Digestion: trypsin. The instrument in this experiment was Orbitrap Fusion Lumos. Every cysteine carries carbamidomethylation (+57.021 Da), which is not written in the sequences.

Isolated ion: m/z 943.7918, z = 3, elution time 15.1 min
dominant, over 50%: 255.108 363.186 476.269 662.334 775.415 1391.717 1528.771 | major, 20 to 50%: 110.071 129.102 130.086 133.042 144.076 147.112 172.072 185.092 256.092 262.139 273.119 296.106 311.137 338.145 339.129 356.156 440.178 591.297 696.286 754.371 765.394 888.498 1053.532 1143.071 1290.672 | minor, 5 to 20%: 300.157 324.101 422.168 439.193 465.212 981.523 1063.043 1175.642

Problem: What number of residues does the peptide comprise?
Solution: 26 residues.

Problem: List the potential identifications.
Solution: NGTTTACYFATIHTDSSLLLADITDK, near certain, 99%

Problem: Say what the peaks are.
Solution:
* 110.07 = Imm-H
* 129.10 = y1-H2O
* 130.09 = y1-NH3
* 133.04 = Imm-C(cam)
* 144.08 = a2
* 147.11 = y1
* 172.07 = b2
* 255.11 = b3-H2O
* 256.09 = b3-NH3
* 262.14 = y2
* 273.12 = b3
* 296.11 = int. CY-CO
* 300.16 = int. LAD
* 311.14 = int. YF
* 324.10 = int. CY
* 356.16 = b4-H2O
* 363.19 = y3
* 476.27 = y4
* 591.30 = y5
* 662.33 = y6
* 775.42 = y7
* 888.50 = y8
* 1053.53 = y19-H2O++
* 1175.64 = y11
* 1290.67 = y12
* 1391.72 = y13
* 1528.77 = y14

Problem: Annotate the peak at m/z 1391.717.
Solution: That peak, m/z 1391.717, is y13: the last 13 residues (TDSSLLLADITDK), charge 1+.

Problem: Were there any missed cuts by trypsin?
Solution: None were missed.

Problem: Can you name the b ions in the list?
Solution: b2 and b3.